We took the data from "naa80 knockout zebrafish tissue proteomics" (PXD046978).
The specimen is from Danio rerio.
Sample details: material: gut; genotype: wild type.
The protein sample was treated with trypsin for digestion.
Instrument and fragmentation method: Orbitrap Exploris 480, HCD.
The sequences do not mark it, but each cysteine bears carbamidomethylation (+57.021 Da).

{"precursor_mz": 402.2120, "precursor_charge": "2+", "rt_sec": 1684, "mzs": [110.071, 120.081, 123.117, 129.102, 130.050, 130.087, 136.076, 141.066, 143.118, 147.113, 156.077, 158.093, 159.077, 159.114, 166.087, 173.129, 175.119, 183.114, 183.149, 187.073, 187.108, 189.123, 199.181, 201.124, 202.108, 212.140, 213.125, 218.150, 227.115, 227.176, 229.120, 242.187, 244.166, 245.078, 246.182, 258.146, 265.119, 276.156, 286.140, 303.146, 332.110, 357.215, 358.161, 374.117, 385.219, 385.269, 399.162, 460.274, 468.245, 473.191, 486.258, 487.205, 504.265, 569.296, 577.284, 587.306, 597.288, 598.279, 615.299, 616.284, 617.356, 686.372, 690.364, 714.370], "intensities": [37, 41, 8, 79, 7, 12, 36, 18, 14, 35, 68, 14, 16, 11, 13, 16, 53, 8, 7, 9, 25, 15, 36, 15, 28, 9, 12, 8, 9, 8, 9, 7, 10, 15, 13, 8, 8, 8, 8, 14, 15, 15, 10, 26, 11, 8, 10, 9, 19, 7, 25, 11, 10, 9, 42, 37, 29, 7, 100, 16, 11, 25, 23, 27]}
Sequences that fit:
- KLDEEVA 95%
PTMs: none
Calculated monoisotopic mass: 802.4072 Da
Error: +2.7 ppm
Matched intensity: 24%
Backbone bonds with an ion: 5 of 6
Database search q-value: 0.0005
Protein: adenosylhomocysteinase (ahcy, Q803T5)
Location: 390-396
Specificity: one end was not made by the enzyme
Interpreted peaks:
615.299	b(5)
587.306	a(5)
597.288	b(5)-H2O
714.370	b(6)
486.258	b(4)
686.372	a(6)
468.245	b(4)-H2O
357.215	b(3)
189.123	y(2)
598.279	b(5)-NH3
242.187	b(2)